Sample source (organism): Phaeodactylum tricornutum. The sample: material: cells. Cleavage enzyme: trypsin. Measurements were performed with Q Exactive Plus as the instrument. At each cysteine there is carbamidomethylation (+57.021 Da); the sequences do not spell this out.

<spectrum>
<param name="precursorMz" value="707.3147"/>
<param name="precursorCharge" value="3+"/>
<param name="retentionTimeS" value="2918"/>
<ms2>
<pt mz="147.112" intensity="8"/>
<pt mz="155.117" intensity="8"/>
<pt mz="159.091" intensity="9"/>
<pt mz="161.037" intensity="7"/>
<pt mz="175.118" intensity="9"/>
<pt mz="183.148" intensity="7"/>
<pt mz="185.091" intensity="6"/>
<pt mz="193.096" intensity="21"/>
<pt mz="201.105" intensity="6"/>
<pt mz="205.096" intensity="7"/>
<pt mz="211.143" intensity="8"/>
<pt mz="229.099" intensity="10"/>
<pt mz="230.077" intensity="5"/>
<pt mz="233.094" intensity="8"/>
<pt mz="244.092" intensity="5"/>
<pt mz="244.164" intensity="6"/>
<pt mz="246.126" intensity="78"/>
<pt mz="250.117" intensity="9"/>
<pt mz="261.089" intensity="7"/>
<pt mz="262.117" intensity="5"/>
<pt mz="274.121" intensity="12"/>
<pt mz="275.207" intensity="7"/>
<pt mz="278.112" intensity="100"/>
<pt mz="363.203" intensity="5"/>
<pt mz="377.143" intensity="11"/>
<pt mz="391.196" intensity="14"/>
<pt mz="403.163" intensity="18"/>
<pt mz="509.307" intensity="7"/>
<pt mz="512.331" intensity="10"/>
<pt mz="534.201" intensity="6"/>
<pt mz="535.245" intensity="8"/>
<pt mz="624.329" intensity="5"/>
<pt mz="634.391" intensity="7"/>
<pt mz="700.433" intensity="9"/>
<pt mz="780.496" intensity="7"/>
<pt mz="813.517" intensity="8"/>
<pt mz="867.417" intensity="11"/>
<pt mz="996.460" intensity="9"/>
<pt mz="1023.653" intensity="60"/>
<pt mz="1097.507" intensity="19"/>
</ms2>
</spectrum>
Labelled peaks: y1 = 147.112, a2 = 246.126, b2 = 274.121, y2 = 275.207, internal-AYK = 363.203, internal-FND = 377.143, b3 = 403.163, y4 = 509.307, b4 = 534.201, y5 = 624.329, y7 = 867.417, y8 = 996.460, y9 = 1097.507
Shortlist:
#1 CIEMFNDLTENEDAYKK - 0.99
Formula: C90H138N22O33S2 | Theoretical neutral mass: 2118.9238 Da | Mass error: -0.7 ppm | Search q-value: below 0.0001 | Measured neutral mass: 2118.922 Da | Order not fixed by the main ion series: C1-I2, F5-L8, N11-E12, A14-Y15